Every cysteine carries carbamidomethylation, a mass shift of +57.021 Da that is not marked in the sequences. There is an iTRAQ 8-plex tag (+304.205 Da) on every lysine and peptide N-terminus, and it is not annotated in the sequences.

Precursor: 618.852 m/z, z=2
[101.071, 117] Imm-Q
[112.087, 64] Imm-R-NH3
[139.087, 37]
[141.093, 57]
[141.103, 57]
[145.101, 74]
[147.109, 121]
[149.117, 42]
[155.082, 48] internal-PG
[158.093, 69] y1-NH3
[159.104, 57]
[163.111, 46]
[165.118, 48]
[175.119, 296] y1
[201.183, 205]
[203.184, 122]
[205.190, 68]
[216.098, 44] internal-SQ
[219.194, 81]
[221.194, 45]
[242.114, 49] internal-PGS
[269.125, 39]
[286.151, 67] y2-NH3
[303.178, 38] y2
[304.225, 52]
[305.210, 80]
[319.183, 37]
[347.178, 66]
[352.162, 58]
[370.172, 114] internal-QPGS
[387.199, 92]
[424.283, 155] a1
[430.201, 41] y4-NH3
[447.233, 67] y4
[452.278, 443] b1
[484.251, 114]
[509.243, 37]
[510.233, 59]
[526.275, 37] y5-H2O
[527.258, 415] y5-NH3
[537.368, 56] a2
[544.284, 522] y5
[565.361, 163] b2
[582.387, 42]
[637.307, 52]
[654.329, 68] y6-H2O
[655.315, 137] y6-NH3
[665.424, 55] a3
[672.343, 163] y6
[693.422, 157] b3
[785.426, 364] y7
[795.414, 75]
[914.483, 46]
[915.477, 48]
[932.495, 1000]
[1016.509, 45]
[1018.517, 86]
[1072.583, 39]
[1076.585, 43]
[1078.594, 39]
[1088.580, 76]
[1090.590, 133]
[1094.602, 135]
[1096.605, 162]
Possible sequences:
#1 FLQPGSQR (99%)
Mods: only the fixed ones
Monoisotopic mass: 1235.6929 Da
Backbone bonds with an ion: 6 of 7
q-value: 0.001
Order taken from the database: G5-S6

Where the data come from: The sample derives from Capra hircus. Experimental condition: strain: Anhui white goat; material: ovary; itraq mix: prepubertal and pubertal ovaries. The enzyme used for digestion was trypsin. The peptides were measured on Q Exactive HF.